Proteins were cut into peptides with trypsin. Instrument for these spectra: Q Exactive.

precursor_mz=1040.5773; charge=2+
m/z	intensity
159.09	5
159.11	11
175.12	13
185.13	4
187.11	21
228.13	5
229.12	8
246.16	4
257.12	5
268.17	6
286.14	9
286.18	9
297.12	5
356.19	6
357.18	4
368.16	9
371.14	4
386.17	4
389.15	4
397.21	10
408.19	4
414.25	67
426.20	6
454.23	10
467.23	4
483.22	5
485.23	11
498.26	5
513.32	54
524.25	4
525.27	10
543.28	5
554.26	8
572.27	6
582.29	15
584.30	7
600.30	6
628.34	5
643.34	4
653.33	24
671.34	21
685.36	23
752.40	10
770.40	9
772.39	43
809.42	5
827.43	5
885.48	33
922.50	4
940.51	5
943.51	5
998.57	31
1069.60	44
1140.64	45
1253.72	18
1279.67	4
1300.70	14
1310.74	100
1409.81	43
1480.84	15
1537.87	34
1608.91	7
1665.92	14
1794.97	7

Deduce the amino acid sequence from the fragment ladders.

The 2+ precursor at m/z 1040.5773 corresponds to a neutral mass of 2079.140 Da.

y ladder (C-terminus first), start = water + proton (19.018):
y1 175.12: +156.10 = R
y2 246.16: +71.04 = A
y4 414.25: +168.09 = a mass that would fit A + P
y5 513.32: +99.07 = V
y6 628.34: +115.02 = D
y7 685.36: +57.02 = G
y8 772.39: +87.03 = S
y9 885.48: +113.09 = L/I
y10 998.57: +113.09 = L/I
y11 1069.60: +71.03 = A
y12 1140.64: +71.04 = A
y13 1253.72: +113.08 = L/I
y14 1310.74: +57.02 = G
y15 1409.81: +99.07 = V
y16 1480.84: +71.03 = A
y17 1537.87: +57.03 = G
y18 1608.91: +71.04 = A
y19 1665.92: +57.01 = G
y20 1794.97: +129.05 = E
The last y ion falls 285.18 short of MH+, which corresponds to a gap, left open

b ions in order from the N-terminus, measured from a proton (1.007):
b2 187.11: +186.10 = a mass that would fit S + V
b3 286.18: +99.07 = V
b? 543.28: +257.10 = a mass that would fit A + W, or C(+57.02) + P, or E + Q
b? 600.30: +57.02 = G
b? 671.34: +71.04 = A
b? 770.40: +99.06 = V
b? 827.43: +57.03 = G
b? 940.51: +113.08 = L/I

Partial sequence: [186.10]VEGAGAVGLAALLSGDV[168.09]AR. Leu and Ile weigh the same, so both are written L.

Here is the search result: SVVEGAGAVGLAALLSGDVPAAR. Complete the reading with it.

186.10 Da is SV, whose residues add up to 186.100.
168.09 Da is PA, whose residues add up to 168.090.
Total: 2079.132 Da calculated, 2079.140 Da from the precursor.

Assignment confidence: near certain
Peak identities: 159.11 (a2), 175.12 (y1), 185.13 (internal LA), 187.11 (b2), 228.13 (internal GAV), 229.12 (internal VE), 246.16 (y2), 257.12 (internal GAGA), 268.17 (b3-H2O), 286.14 (internal VEG), 286.18 (b3), 357.18 (internal VEGA), 414.25 (y4), 454.23 (b5-H2O), 513.32 (y5), 525.27 (b6-H2O), 543.28 (b6), 582.29 (b7-H2O), 600.30 (b7), 628.34 (y6), 643.34 (a8), 653.33 (b8-H2O), 671.34 (b8), 685.36 (y7), 752.40 (b9-H2O), 770.40 (b9), 772.39 (y8), 809.42 (b10-H2O), 827.43 (b10), 885.48 (y9), 922.50 (b11-H2O), 940.51 (b11), 998.57 (y10), 1069.60 (y11), 1140.64 (y12), 1253.72 (y13), 1310.74 (y14), 1409.81 (y15), 1480.84 (y16), 1537.87 (y17), 1608.91 (y18), 1665.92 (y19), 1794.97 (y20)